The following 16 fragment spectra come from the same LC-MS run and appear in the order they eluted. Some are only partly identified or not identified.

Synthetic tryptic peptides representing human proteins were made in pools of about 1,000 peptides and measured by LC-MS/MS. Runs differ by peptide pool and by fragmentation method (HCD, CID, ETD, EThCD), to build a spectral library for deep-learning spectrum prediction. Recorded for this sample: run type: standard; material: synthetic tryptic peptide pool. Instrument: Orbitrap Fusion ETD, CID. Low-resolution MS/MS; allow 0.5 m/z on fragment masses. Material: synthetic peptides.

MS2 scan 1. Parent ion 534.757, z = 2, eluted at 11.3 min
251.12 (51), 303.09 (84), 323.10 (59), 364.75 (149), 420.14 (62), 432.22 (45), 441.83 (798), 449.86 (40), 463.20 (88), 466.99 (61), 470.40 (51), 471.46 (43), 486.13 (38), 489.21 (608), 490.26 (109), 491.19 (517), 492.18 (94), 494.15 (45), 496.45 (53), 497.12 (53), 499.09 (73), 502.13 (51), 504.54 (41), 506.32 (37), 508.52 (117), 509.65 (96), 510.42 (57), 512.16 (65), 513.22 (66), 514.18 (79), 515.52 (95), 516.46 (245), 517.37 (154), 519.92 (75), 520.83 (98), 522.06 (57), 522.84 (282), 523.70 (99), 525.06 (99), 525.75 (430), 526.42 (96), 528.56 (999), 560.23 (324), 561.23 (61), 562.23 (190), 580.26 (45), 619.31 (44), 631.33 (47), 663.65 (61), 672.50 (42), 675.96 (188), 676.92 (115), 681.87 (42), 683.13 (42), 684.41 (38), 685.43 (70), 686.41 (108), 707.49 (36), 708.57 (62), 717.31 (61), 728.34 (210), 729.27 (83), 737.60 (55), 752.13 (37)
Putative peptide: EGPGPAAGEQR (firm)
Molecular formula: C43H69N15O17
Calculated monoisotopic mass: 1067.4996 Da
Cleavages seen: 7 of 10
Peak assignments:
441.83 y(9)^2
489.21 y(4)
491.19 b(6)-18
525.75 precursor-18^2
560.23 y(5)
728.34 y(7)
562.23 b(7)-18
364.75 y(7)^2
490.26 y(4) isotope
492.18 b(6)-18 isotope
303.09 y(2)
729.27 y(7) isotope
420.14 b(5)-18
561.23 y(5) isotope
323.10 b(4)-18
631.33 y(6)
432.22 y(3)
580.26 b(7)
619.31 b(8)-18

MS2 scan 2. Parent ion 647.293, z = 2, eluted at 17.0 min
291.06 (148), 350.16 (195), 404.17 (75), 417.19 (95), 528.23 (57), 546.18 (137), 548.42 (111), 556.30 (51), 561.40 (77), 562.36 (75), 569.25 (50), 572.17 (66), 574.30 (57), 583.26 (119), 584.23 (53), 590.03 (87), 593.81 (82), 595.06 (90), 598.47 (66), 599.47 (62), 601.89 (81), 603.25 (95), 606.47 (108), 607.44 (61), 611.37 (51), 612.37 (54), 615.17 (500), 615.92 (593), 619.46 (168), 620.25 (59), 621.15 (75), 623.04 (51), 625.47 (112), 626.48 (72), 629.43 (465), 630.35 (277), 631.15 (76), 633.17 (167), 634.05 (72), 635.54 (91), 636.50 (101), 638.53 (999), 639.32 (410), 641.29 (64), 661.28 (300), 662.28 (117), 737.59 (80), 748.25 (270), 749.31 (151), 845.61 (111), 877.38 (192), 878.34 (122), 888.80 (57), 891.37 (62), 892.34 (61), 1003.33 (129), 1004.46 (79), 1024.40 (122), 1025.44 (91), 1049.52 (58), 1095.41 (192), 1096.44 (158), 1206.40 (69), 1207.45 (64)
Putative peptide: PTAM(+15.99)ESPC(+57.02)ISGK (firm)
Molecular formula: C52H88N14O20S2
Calculated monoisotopic mass: 1292.5741 Da
Cleavages seen: 7 of 11
Peak assignments:
638.53 precursor-18^2
615.17 b(6)-18
661.28 y(6)
748.25 y(7)
1095.41 y(10)
877.38 y(8)
633.17 b(6)
1096.44 y(10) isotope
749.31 y(7) isotope
291.06 y(3)
546.18 b(5)
1003.33 b(9)
1024.40 y(9)
878.34 y(8) isotope
662.28 y(6) isotope
548.42 y(10)^2
417.19 b(4)
1025.44 y(9) isotope
1004.46 b(9) isotope
404.17 y(4)
634.05 b(6) isotope
528.23 b(5)-18

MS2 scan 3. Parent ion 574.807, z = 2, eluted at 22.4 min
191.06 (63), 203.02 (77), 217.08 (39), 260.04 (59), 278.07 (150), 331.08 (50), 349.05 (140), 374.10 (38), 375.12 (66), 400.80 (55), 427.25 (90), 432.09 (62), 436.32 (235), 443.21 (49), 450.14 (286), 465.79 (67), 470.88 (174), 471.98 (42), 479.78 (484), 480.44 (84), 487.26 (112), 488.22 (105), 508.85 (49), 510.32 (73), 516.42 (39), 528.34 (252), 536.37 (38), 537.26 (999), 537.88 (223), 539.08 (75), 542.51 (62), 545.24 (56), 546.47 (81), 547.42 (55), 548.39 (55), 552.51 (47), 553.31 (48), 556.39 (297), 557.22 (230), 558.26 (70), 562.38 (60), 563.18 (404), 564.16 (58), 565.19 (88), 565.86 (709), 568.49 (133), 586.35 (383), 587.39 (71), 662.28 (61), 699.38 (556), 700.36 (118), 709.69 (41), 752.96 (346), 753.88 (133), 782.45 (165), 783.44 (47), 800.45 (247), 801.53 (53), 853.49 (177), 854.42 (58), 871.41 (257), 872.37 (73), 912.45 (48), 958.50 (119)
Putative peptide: VHHLVLTASDG (firm)
Molecular formula: C50H81N15O16
Calculated monoisotopic mass: 1147.5986 Da
Cleavages seen: 9 of 10
Peak assignments:
537.26 b(10)^2
565.86 precursor-18^2
699.38 b(6)
479.78 b(9)^2
563.18 y(6)
586.35 b(5)
450.14 y(5)
871.41 b(8)
800.45 b(7)
436.32 b(8)^2
853.49 b(8)-18
782.45 b(7)-18
278.07 y(3)
349.05 y(4)
958.50 b(9)
700.36 b(6) isotope
487.26 b(4)
872.37 b(8) isotope
587.39 b(5) isotope
191.06 y(2)
432.09 y(5)-18
662.28 y(7)
260.04 y(3)-18
854.42 b(8)-18 isotope
564.16 y(6) isotope
545.24 y(6)-18
801.53 b(7) isotope
331.08 y(4)-18
912.45 y(9)
783.44 b(7)-18 isotope
374.10 b(3)

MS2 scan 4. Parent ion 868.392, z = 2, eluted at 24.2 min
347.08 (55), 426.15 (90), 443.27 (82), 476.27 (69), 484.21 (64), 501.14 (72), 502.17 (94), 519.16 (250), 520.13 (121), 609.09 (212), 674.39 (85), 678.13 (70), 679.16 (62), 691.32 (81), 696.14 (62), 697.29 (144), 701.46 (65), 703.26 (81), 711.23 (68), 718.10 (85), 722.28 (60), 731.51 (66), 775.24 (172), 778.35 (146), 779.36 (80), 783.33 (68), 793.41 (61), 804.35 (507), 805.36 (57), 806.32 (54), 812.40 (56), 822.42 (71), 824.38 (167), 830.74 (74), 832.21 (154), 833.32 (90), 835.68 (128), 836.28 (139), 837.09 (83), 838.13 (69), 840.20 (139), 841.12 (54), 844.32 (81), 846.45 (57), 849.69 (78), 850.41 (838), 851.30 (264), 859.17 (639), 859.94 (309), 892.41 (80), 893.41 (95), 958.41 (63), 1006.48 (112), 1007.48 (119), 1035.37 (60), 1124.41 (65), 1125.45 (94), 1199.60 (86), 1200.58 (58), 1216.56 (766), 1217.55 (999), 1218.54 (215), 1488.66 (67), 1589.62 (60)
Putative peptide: ADSNMPLN(+0.98)NSSQEVTK (fair); or ADSNMPLNN(+0.98)SSQEVTK (speculative)
The site of the modification is ambiguous.
Peak assignments for the first candidate:
1217.55 y(11)
859.17 precursor-18^2
519.16 b(5)
1218.54 y(11) isotope
775.24 y(14)^2
778.35 y(7)
1007.48 y(9)
502.17 b(5)-17
1199.60 y(11)-18
674.39 y(6)-17
844.32 b(8)
691.32 y(6)
779.36 y(7) isotope
892.41 y(8)
501.14 b(5)-18
476.27 y(4)
711.23 b(7)-18
1488.66 b(14)
701.46 a(7)
958.41 b(9)
1589.62 b(15)
347.08 y(3)

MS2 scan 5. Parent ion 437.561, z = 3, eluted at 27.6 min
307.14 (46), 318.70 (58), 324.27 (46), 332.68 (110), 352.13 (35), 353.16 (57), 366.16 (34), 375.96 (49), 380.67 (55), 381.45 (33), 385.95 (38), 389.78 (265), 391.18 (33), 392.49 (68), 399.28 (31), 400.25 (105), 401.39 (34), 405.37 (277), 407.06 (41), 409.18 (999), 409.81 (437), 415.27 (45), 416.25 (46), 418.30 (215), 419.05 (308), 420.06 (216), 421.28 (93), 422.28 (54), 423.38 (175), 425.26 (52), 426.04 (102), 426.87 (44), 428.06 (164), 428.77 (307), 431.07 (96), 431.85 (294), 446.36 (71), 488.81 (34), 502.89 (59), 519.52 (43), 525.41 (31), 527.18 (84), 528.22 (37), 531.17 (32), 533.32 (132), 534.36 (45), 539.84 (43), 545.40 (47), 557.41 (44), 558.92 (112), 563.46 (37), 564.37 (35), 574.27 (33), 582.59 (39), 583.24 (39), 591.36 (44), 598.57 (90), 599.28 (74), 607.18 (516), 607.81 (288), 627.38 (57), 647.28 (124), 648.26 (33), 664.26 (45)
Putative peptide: PPGFQHNLLC(+57.02)K (firm)
Molecular formula: C59H91N17O15S
Calculated monoisotopic mass: 1309.6601 Da
Cleavages seen: 6 of 10
Peak assignments:
607.18 y(10)^2
431.85 precursor-18^3
405.37 y(10)^3
389.78 b(7)^2
533.32 y(4)
647.28 y(5)
558.92 y(9)^2
332.68 b(6)^2
527.18 b(5)
307.14 y(2)
664.26 b(6)
534.36 y(4) isotope
528.22 b(5) isotope
648.26 y(5) isotope

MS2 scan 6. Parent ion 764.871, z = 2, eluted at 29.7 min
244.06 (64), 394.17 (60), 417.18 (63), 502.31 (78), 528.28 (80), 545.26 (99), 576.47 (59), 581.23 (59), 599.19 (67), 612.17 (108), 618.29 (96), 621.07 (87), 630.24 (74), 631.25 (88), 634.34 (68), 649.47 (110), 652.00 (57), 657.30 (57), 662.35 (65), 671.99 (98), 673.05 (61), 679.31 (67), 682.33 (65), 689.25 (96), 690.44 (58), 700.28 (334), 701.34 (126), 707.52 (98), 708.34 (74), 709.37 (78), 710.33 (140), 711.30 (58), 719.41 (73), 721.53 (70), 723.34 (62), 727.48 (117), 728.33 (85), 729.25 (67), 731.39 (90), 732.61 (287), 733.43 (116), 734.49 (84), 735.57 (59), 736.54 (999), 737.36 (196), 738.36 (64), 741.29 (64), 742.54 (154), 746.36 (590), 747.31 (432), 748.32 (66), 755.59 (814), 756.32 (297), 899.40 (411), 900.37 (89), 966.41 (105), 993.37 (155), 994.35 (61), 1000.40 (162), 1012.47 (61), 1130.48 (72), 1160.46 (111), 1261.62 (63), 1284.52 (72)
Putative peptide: GPLTC(+57.02)TPAWQGQGR (firm)
Molecular formula: C65H101N21O20S
Calculated monoisotopic mass: 1527.7252 Da
Cleavages seen: 8 of 13
Peak assignments:
736.54 y(13)^2
755.59 precursor-18^2
899.40 y(8)
1000.40 y(9)
727.48 y(13)-18^2 or b(7)
1160.46 y(10)
612.17 b(6)-18
966.41 b(9)-18
545.26 y(5)
731.39 y(6)
900.37 y(8) isotope
631.25 y(11)^2
528.28 y(5)-17
709.37 b(7)-18
630.24 b(6)
1261.62 y(11)
417.18 y(4)

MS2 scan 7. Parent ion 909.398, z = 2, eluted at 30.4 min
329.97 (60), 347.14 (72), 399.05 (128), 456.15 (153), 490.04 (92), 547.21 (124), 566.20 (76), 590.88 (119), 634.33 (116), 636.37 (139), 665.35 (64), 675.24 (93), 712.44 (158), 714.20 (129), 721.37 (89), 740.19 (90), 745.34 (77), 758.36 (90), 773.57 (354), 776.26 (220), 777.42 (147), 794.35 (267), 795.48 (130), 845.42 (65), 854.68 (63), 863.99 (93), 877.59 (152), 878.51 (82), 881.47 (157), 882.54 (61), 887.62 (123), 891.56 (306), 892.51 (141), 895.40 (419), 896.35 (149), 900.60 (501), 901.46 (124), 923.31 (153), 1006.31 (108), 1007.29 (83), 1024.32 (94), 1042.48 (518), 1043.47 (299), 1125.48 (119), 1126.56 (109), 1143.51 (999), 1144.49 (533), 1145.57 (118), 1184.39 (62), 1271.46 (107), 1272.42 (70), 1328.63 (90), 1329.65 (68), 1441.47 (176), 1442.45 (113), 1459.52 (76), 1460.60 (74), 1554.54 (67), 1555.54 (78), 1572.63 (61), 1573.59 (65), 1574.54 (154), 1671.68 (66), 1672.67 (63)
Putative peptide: C(+39.99)EGC(+57.02)GKTFTC(+57.02)SSTLVK (fair)
Peak assignments:
1143.51 y(10)
1144.49 y(10) isotope
1042.48 y(9)
900.60 precursor-18^2
895.40 y(8)
773.57 y(14)^2
1043.47 y(9) isotope
794.35 y(7)
776.26 b(7)
1441.47 b(13)-18
923.31 b(8)
896.35 y(8) isotope
636.37 y(11)^2 or b(11)^2
795.48 y(7) isotope
547.21 y(5) or b(5)
1125.48 y(10)-18
634.33 y(6)
1006.31 b(9)-18
1271.46 b(11)
1024.32 b(9)
675.24 b(6)
490.04 b(4)
758.36 b(7)-18
1328.63 y(12)
1555.54 b(14)-17
745.34 y(13)^2
1459.52 b(13)
1460.60 b(13) isotope
1272.42 b(11) isotope
1329.65 y(12) isotope
1554.54 b(14)-18
1671.68 b(15)
1573.59 b(14) isotope
1672.67 b(15) isotope
1184.39 b(10)
1572.63 b(14)
329.97 b(3)

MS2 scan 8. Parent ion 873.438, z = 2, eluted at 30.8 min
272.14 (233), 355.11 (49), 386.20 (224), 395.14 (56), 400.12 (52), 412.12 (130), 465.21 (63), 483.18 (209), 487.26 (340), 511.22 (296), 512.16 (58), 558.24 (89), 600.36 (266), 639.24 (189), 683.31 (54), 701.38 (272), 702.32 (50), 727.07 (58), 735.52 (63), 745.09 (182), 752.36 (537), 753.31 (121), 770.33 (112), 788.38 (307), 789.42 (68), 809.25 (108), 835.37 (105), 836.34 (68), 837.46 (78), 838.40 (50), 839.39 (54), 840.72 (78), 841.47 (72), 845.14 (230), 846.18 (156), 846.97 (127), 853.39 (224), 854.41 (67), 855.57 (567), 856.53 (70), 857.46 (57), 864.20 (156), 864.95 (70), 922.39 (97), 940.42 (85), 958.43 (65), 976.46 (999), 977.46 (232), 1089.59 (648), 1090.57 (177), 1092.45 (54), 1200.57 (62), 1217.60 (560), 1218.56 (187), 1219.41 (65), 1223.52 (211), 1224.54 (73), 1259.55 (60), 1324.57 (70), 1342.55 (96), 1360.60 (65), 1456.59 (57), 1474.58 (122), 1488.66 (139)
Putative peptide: EQN(+0.98)GVQLTSSTLTNPR (good)
Molecular formula: C71H120N22O29
Calculated monoisotopic mass: 1744.8592 Da
Cleavages seen: 10 of 15
Peak assignments:
976.46 y(9)
1089.59 y(10)
1217.60 y(11)
752.36 b(7)-18
487.26 y(4)
788.38 y(7)
511.22 b(5)-18
701.38 y(6)
600.36 y(5)
272.14 y(2)
977.46 y(9) isotope
853.39 b(8)-18
386.20 y(3)
639.24 b(6)-18
1218.56 y(11) isotope
745.09 y(14)^2
1090.57 y(10) isotope
864.20 precursor-18^2
1488.66 y(14)
412.12 b(4)-18
1474.58 b(14)
770.33 b(7)
1342.55 b(13)-18
940.42 b(9)-18
789.42 y(7) isotope
1360.60 b(13)
1200.57 y(11)-17
1259.55 b(12)
1456.59 b(14)-18
683.31 y(6)-18
702.32 y(6) isotope
355.11 b(3)-18

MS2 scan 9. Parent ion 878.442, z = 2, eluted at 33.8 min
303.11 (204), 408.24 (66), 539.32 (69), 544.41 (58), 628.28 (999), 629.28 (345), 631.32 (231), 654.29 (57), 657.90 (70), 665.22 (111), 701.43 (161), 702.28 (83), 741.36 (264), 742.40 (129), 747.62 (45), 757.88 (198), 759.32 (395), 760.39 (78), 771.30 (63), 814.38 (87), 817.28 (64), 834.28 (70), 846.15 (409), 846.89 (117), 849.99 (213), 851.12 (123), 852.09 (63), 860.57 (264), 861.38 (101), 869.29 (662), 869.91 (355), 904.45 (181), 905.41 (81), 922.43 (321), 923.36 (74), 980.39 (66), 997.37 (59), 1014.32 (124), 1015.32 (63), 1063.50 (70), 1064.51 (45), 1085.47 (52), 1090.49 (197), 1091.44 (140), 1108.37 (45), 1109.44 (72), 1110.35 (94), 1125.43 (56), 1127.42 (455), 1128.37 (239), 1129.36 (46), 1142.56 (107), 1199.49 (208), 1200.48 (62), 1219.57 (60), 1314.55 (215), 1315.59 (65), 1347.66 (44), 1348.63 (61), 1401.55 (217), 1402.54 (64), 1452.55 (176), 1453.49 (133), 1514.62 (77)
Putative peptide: QLLSN(+0.98)GGYYGASQQLR (good)
Molecular formula: C76H118N22O26
Calculated monoisotopic mass: 1754.8588 Da
Cleavages seen: 12 of 15
Peak assignments:
869.29 precursor-18^2
759.32 y(7)
922.43 y(8)
741.36 y(7)-18
631.32 y(5)
1401.55 y(13)
1314.55 y(12)
1199.49 y(11)
757.88 y(14)^2
904.45 y(8)-18
701.43 y(13)^2
742.40 y(7)-18 isotope
1142.56 y(10)
814.38 y(15)^2
702.28 y(6)
760.39 y(7) isotope
1514.62 y(14)
923.36 y(8) isotope
657.90 y(12)^2
834.28 b(8)
539.32 b(5)-18
980.39 b(9)-17
1315.59 y(12) isotope
817.28 b(8)-17
1402.54 y(13) isotope
1200.48 y(11) isotope
997.37 b(9)
544.41 y(4)
654.29 b(7)-17
1085.47 y(9)
1108.37 b(11)-17

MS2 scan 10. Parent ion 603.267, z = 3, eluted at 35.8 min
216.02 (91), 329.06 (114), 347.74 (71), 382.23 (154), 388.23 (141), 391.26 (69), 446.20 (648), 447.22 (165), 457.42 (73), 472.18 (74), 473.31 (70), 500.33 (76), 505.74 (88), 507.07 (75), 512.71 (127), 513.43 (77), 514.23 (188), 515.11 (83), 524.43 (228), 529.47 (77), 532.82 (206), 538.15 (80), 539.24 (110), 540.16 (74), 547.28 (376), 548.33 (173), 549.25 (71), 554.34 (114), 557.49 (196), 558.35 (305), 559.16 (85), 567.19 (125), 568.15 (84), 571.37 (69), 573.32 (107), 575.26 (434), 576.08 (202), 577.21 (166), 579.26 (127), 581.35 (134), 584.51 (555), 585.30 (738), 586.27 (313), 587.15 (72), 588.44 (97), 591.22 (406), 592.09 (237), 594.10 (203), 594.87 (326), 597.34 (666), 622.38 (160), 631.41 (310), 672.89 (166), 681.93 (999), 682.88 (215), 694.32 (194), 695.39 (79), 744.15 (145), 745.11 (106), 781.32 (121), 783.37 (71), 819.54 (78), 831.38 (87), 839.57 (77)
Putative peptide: C(+57.02)DHPYAPWSFTPSSR (good)
Molecular formula: C81H110N22O24S
Calculated monoisotopic mass: 1806.7784 Da
Cleavages seen: 5 of 14
Peak assignments:
681.93 b(11)^2
597.34 precursor-18^3
446.20 y(4)
547.28 y(5)
631.41 b(10)^2
532.82 y(9)^2
694.32 y(6)
514.23 b(8)^2
548.33 y(5) isotope
447.22 y(4) isotope
622.38 b(10)-18^2
744.15 b(6)
781.32 y(7)
695.39 y(6) isotope
347.74 y(6)^2
391.26 y(7)^2

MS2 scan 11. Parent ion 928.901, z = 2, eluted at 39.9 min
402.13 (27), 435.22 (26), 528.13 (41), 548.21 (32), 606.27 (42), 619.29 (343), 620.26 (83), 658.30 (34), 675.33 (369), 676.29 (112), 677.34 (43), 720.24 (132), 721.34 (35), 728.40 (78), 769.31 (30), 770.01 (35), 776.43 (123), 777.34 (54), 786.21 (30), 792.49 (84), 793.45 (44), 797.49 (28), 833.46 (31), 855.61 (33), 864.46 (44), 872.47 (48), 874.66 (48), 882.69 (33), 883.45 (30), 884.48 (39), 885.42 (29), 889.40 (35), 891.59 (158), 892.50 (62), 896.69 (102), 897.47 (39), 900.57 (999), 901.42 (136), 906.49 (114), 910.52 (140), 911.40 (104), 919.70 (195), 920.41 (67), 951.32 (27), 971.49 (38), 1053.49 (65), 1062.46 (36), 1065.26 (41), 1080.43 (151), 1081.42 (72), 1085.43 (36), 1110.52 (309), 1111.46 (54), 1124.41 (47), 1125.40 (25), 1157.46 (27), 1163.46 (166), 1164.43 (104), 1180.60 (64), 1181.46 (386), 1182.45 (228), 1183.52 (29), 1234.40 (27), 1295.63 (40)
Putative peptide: C(+39.99)EEC(+57.02)GKGFNWSSALTK (fair)
Peak assignments:
619.29 b(5)
1110.52 y(10)
919.70 precursor-18^2
776.43 a(7)
906.49 y(8)
792.49 y(7)
620.26 b(5) isotope
728.40 y(13)^2
1053.49 y(9)
1111.46 y(10) isotope
793.45 y(7) isotope
606.27 y(6)
1065.26 b(9)
1295.63 y(12)
889.40 y(8)-17
786.21 b(7)-18
402.13 b(3)
1234.40 b(10)-17
951.32 b(8)

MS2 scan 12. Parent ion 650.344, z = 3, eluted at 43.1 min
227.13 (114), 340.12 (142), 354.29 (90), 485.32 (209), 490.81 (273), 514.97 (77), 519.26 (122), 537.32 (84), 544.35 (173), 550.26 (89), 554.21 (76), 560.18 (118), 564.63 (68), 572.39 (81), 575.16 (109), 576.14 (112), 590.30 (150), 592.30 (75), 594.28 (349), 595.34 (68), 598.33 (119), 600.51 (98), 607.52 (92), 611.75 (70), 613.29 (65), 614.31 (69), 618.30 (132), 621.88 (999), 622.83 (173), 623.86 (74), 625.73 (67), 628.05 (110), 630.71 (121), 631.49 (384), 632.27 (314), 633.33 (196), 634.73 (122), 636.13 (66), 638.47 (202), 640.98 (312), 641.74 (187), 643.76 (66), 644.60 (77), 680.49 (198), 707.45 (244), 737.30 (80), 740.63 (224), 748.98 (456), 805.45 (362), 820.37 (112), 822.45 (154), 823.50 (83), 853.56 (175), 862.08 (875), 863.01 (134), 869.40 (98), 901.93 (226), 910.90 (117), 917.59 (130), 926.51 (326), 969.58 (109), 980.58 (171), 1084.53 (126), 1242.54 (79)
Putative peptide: PELLHFQDFDIGKVYK (firm)
Molecular formula: C93H137N21O25
Calculated monoisotopic mass: 1948.0094 Da
Cleavages seen: 14 of 15
Peak assignments:
621.88 b(10)^2
862.08 y(14)^2
748.98 y(12)^2
805.45 y(13)^2
594.28 y(5)
926.51 y(15)^2
490.81 b(8)^2
707.45 y(6)
901.93 b(15)^2
485.32 y(8)^2
680.49 y(11)^2
980.58 b(8)
822.45 y(7)
590.30 b(5)
340.12 b(3)
618.30 y(15)^3
917.59 y(15)-18^2
1084.53 y(9)
519.26 y(4)-18
227.13 b(2)
820.37 b(14)^2
575.16 y(14)^3
969.58 y(8)
354.29 y(6)^2
537.32 y(4)
823.50 y(7) isotope
572.39 b(5)-18
737.30 b(6)
1242.54 b(10)
644.60 precursor-18^3
595.34 y(5) isotope

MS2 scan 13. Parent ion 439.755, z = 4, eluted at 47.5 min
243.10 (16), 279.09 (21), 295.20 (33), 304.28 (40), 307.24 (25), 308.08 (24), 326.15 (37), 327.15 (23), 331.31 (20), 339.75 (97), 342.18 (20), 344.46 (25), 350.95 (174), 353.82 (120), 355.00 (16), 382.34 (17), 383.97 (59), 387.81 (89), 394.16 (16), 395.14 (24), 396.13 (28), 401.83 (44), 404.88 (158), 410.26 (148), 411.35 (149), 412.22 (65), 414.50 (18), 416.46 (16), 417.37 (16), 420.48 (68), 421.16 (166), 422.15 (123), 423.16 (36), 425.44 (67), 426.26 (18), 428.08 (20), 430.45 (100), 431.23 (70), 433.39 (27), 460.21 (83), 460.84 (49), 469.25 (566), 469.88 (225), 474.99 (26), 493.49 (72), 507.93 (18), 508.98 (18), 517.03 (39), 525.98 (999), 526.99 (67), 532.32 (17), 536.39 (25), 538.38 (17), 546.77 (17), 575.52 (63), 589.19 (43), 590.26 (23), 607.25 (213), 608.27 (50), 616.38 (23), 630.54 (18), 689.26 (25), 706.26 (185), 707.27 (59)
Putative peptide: YDITNVLEGIHLIKK (firm)
Molecular formula: C81H134N20O23
Calculated monoisotopic mass: 1754.9931 Da
Cleavages seen: 5 of 14
Peak assignments:
525.98 y(9)^2
469.25 y(8)^2
607.25 b(5)
706.26 b(6)
350.95 y(9)^3
404.88 y(7)^2
410.26 b(7)^2
353.82 b(6)^2
460.21 y(8)-18^2
575.52 y(10)^2
707.27 b(6) isotope
608.27 b(5) isotope
279.09 b(2)

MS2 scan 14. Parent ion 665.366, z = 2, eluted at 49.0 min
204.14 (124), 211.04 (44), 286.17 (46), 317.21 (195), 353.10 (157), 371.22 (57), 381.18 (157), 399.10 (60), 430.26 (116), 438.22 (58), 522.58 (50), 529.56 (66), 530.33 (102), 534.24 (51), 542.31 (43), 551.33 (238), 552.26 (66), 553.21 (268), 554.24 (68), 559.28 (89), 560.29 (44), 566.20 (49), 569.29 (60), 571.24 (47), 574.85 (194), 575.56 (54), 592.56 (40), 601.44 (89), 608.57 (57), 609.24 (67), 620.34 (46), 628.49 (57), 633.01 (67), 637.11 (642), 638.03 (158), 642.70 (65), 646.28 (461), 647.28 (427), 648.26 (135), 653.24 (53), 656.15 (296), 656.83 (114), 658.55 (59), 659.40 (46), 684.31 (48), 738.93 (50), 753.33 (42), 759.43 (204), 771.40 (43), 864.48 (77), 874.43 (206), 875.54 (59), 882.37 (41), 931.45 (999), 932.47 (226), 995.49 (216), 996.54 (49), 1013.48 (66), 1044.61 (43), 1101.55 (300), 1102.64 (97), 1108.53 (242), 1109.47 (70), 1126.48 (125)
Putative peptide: EVGLGDLSEIIGK (firm)
Molecular formula: C58H100N14O21
Calculated monoisotopic mass: 1328.7187 Da
Cleavages seen: 10 of 12
Peak assignments:
931.45 y(9)
646.28 y(6)
1101.55 y(11)
656.15 precursor-18^2
553.21 b(6)-18
1108.53 b(11)-18
551.33 y(11)^2
932.47 y(9) isotope
995.49 b(10)-18
874.43 y(8)
759.43 y(7)
317.21 y(3)
381.18 b(4)-18
1126.48 b(11)
204.14 y(2)
430.26 y(4)
1102.64 y(11) isotope
559.28 y(5)
1109.47 b(11)-18 isotope
554.24 b(6)-18 isotope
1013.48 b(10)
399.10 b(4)
875.54 y(8) isotope
438.22 b(5)-18
371.22 a(4)
996.54 b(10)-18 isotope
684.31 b(7)
571.24 b(6)
286.17 b(3)
560.29 y(5) isotope
211.04 b(2)-18
771.40 b(8)
1044.61 y(10)
753.33 b(8)-18
882.37 b(9)-18

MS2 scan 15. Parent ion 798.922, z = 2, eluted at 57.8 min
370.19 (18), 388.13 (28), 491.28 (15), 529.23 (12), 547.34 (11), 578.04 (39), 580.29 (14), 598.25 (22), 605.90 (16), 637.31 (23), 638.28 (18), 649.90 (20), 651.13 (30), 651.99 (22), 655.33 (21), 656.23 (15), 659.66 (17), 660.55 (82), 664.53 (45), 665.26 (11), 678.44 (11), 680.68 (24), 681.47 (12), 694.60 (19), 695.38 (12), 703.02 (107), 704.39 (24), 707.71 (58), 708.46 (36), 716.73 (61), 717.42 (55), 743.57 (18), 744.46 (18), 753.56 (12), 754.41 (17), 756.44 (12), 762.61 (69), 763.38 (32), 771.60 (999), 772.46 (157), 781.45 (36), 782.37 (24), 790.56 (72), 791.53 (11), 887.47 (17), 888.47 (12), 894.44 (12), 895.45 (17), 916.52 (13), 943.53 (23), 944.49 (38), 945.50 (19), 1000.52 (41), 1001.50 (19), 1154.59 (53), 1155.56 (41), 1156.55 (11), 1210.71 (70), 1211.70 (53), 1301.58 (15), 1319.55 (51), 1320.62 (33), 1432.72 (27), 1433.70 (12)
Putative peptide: DLGRSSSSLLASPGHI (tentative); or YLELYIVADHTLF (speculative)
More than one sequence is compatible with the scan.
Peak assignments for the first candidate:
703.02 b(7)
598.25 b(6)-18

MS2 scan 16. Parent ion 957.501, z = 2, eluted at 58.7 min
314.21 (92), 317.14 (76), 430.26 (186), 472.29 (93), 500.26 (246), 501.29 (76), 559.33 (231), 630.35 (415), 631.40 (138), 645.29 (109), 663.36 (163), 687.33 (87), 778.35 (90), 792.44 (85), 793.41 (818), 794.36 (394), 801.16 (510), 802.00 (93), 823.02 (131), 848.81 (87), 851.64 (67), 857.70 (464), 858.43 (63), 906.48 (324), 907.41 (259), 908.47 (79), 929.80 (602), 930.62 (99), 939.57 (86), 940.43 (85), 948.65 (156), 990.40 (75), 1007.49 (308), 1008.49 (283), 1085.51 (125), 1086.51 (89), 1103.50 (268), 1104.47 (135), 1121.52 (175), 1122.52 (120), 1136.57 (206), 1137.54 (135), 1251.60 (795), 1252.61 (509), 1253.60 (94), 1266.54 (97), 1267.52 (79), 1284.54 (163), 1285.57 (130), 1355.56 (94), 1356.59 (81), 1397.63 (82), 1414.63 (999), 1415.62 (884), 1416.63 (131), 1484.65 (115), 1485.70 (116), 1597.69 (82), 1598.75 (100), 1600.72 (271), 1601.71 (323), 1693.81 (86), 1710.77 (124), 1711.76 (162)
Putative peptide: SLLWYDETLYAELLGK (firm)
Molecular formula: C91H136N18O27
Calculated monoisotopic mass: 1912.9822 Da
Cleavages seen: 13 of 15
Peak assignments:
1414.63 y(12)
1415.62 y(12) isotope
793.41 y(7)
1251.60 y(11)
801.16 y(13)^2
1252.61 y(11) isotope
857.70 y(14)^2
630.35 y(6)
794.36 y(7) isotope
906.48 y(8)
1601.71 y(13) isotope
1007.49 y(9)
1600.72 y(13)
1103.50 b(9)-18
907.41 b(7)
500.26 b(4)
559.33 y(5)
1136.57 y(10)
430.26 y(4)
1121.52 b(9)
1284.54 b(10)
663.36 b(5)
1711.76 b(14) isotope
948.65 precursor-18^2
631.40 y(6) isotope
1104.47 b(9)-18 isotope
1137.54 y(10) isotope
1285.57 b(10) isotope
1710.77 b(14)
1122.52 b(9) isotope
1485.70 b(12) isotope
1484.65 b(12)
645.29 b(5)-18
1598.75 b(13) isotope
1266.54 b(10)-18
1355.56 b(11)
472.29 a(4)
314.21 b(3)
778.35 b(6)
1397.63 y(12)-17
1597.69 b(13)
1356.59 b(11) isotope
908.47 b(7) isotope
501.29 b(4) isotope
317.14 y(3)
990.40 b(8)-18